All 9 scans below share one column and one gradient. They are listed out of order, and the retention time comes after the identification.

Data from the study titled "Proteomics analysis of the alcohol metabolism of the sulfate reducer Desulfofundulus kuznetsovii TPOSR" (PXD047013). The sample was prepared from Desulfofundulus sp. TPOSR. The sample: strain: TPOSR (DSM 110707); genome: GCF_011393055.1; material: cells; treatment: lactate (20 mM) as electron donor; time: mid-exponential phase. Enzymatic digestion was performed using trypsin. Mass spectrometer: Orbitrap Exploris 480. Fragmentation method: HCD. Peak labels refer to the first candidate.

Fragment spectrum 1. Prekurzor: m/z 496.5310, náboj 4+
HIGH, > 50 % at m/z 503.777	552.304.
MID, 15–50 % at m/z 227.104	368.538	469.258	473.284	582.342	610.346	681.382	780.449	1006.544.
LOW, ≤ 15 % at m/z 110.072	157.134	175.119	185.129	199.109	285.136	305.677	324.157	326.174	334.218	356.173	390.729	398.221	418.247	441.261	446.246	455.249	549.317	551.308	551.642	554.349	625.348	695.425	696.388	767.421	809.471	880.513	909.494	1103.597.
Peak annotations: [(110.072, "imm. H"), (157.134, "a2"), (175.119, "y1"), (185.129, "b2"), (199.109, "internal PE-CO"), (227.104, "internal PE"), (285.136, "internal FH"), (305.677, "y5++"), (324.157, "internal PPE"), (326.174, "internal PEV"), (356.173, "internal AFH"), (368.538, "y10+++"), (390.729, "y7++"), (398.221, "internal FHL"), (441.261, "a4"), (446.246, "y8-H2O++"), (455.249, "y8++"), (469.258, "b4"), (473.284, "y4"), (503.777, "y9++"), (551.308, "y15+++"), (551.642, "y15+++ isotope"), (552.304, "y10++"), (554.349, "a5"), (582.342, "b5"), (610.346, "y5"), (681.382, "y6"), (695.425, "b6"), (780.449, "y7"), (809.471, "b7"), (880.513, "b8"), (909.494, "y8"), (1006.544, "y9"), (1103.597, "y10")]
Proposed sequence: LAFHLLNAPPEVAHNLAR
Assignment confidence: confident, 99%
tR = 29.5 min

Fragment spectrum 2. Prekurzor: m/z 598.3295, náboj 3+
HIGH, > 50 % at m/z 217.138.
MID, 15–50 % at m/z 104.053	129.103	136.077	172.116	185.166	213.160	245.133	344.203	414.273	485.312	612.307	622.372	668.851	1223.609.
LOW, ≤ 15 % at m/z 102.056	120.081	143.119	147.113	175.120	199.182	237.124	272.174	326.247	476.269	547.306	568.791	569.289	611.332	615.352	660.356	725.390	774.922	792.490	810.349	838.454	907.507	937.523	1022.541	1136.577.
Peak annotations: [(104.053, "imm. M"), (129.103, "y1-H2O"), (147.113, "y1"), (185.166, "internal IV-CO"), (213.160, "internal IV"), (217.138, "a2"), (245.133, "b2"), (326.247, "internal IVL"), (344.203, "b3"), (414.273, "y4"), (485.312, "y5"), (568.791, "y11++"), (569.289, "y11++ isotope"), (612.307, "y12++"), (622.372, "y6"), (668.851, "y13++"), (725.390, "y14++"), (774.922, "y15++"), (907.507, "y9"), (1022.541, "y10"), (1136.577, "y11"), (1223.609, "y12")]
Proposed sequence: MIVLLSNDDGIHAPGLK
Assignment confidence: confident, 99%
tR = 31.7 min

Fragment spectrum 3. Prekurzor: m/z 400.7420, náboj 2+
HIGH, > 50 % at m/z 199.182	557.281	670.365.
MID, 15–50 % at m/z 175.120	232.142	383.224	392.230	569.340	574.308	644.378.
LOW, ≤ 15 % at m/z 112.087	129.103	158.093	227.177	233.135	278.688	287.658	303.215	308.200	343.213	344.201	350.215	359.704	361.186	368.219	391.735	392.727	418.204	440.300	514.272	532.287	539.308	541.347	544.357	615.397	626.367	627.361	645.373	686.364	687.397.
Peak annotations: [(112.087, "imm. R-NH3"), (158.093, "y1-NH3"), (175.120, "y1"), (199.182, "a2"), (227.177, "b2"), (232.142, "y2"), (287.658, "y5++"), (344.201, "y6++"), (361.186, "y3"), (391.735, "precursor-H2O++"), (392.230, "precursor-NH3++"), (440.300, "b4"), (541.347, "a5"), (557.281, "y5-NH3"), (569.340, "b5"), (574.308, "y5"), (626.367, "b6"), (670.365, "y6-NH3"), (687.397, "y6")]
Proposed sequence: IIGREGR
Assignment confidence: fairly confident, 90%
tR = 7.5 min

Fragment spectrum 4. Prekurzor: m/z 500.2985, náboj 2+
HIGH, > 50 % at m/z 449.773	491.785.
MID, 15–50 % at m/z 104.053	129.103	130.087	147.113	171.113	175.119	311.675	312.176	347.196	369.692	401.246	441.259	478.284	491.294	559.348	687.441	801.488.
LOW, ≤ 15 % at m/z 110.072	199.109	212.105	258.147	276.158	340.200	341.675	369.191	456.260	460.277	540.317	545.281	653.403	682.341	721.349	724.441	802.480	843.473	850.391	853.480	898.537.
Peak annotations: [(129.103, "y1-H2O"), (130.087, "y1-NH3"), (147.113, "y1"), (171.113, "a2"), (199.109, "b2"), (212.105, "internal PN"), (258.147, "y2-H2O"), (276.158, "y2"), (340.200, "internal PNK"), (347.196, "y3"), (401.246, "y7++"), (441.259, "y8-NH3++"), (449.773, "y8++"), (460.277, "y4"), (491.294, "precursor-H2O++"), (491.785, "precursor-NH3++"), (540.317, "b5"), (559.348, "y5"), (653.403, "b6"), (687.441, "y6"), (724.441, "b7"), (801.488, "y7"), (853.480, "b8"), (898.537, "y8")]
Proposed sequence: TPNKVIAEK
Assignment confidence: confident, 99%
tR = 8.0 min

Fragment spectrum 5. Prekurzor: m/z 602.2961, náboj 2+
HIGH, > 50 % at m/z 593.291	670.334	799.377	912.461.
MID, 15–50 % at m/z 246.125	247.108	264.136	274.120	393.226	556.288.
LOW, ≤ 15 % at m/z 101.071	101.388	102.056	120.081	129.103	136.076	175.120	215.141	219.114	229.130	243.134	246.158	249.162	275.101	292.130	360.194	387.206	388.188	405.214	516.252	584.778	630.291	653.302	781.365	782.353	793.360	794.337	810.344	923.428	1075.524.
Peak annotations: [(101.071, "a1"), (102.056, "imm. E"), (120.081, "imm. F"), (136.076, "imm. Y"), (175.120, "y1"), (215.141, "internal IE-CO"), (219.114, "internal FA"), (229.130, "y2-NH3"), (243.134, "internal IE"), (246.158, "y2"), (264.136, "a2"), (274.120, "b2-H2O"), (275.101, "b2-NH3"), (292.130, "b2"), (387.206, "b3-H2O"), (388.188, "b3-NH3"), (393.226, "y3"), (405.214, "b3"), (516.252, "b4-H2O"), (556.288, "y4"), (593.291, "precursor-H2O++"), (630.291, "b5-H2O"), (653.302, "y5-NH3"), (670.334, "y5"), (781.365, "y6-H2O"), (782.353, "y6-NH3"), (793.360, "b6-H2O"), (794.337, "b6-NH3"), (799.377, "y6"), (912.461, "y7"), (1075.524, "y8")]
Proposed sequence: QYIENYFAR
Assignment confidence: confident, 99%
tR = 28.3 min

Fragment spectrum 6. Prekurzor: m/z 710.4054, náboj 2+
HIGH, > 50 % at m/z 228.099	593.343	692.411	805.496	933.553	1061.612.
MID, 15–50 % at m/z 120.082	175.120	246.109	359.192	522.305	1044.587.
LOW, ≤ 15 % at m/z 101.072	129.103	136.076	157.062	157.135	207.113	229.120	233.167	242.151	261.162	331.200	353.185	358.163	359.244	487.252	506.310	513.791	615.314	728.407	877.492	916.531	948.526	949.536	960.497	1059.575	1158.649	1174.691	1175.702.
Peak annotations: [(101.072, "imm. Q"), (120.082, "imm. F"), (157.062, "b2-H2O"), (175.120, "y1"), (228.099, "b3-H2O"), (242.151, "internal LQ"), (246.109, "b3"), (331.200, "a4"), (359.192, "b4"), (359.244, "y3"), (487.252, "b5"), (506.310, "y4"), (522.305, "y9-H2O++"), (593.343, "y5"), (615.314, "b6"), (692.411, "y6"), (805.496, "y7"), (916.531, "y8-NH3"), (933.553, "y8"), (1044.587, "y9-NH3"), (1061.612, "y9"), (1174.691, "y10"), (1175.702, "y10 isotope")]
Proposed sequence: SSALQQLVSFALR
Assignment confidence: confident, 99%
tR = 51.8 min

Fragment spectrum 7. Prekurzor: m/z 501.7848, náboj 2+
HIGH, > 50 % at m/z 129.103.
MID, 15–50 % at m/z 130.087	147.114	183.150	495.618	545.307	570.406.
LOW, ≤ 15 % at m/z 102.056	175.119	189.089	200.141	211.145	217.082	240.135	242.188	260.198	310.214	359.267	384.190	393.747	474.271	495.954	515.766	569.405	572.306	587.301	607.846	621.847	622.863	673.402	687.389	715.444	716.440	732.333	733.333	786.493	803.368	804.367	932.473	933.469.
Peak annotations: [(102.056, "imm. E"), (175.119, "y1"), (189.089, "a2"), (217.082, "b2"), (393.747, "y7++"), (474.271, "y4"), (545.307, "y5"), (673.402, "y6"), (786.493, "y7")]
Proposed sequence: SELKAGLER
Assignment confidence: confident, 99%
tR = 11.5 min

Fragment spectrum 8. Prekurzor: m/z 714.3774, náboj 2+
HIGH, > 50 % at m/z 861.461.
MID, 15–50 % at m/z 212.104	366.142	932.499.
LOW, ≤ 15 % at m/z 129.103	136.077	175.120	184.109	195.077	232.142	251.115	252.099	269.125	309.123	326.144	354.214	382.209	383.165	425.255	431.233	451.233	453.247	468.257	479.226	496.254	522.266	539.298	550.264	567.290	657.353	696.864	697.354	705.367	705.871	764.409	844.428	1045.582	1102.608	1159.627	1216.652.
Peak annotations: [(136.077, "imm. Y"), (175.120, "y1"), (184.109, "a2"), (195.077, "b2-NH3"), (212.104, "b2"), (232.142, "y2"), (251.115, "b3-H2O"), (252.099, "b3-NH3"), (269.125, "b3"), (309.123, "b4-NH3"), (326.144, "b4"), (366.142, "b5-NH3"), (382.209, "internal PGGGL"), (383.165, "b5"), (431.233, "y9++"), (453.247, "internal PGGGLA"), (468.257, "a6"), (479.226, "b6-NH3"), (496.254, "b6"), (539.298, "a7"), (550.264, "b7-NH3"), (567.290, "b7"), (657.353, "y15++"), (705.367, "precursor-H2O++"), (705.871, "precursor-H2O++ isotope"), (764.409, "y8"), (844.428, "y9-NH3"), (861.461, "y9"), (932.499, "y10"), (1045.582, "y11"), (1102.608, "y12"), (1159.627, "y13"), (1216.652, "y14")]
Proposed sequence: NPGGGLAPGGGYVVGR
Assignment confidence: confident, 99%
tR = 21.9 min

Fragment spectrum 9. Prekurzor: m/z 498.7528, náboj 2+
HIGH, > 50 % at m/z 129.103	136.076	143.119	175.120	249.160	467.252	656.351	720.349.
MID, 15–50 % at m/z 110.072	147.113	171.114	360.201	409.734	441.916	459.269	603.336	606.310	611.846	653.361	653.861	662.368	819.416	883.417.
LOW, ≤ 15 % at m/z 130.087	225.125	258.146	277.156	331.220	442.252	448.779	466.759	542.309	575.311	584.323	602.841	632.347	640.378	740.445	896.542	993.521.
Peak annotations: [(136.076, "imm. Y"), (175.120, "y1"), (249.160, "a2"), (277.156, "b2"), (360.201, "y3"), (459.269, "y4"), (542.309, "y5-CH4SO"), (606.310, "y5"), (656.351, "y6-CH4SO"), (720.349, "y6"), (819.416, "y7-CH4SO"), (883.417, "y7")]
Proposed sequence: IYNM(+15.99)VANR
Assignment confidence: confident, 99%
tR = 10.9 min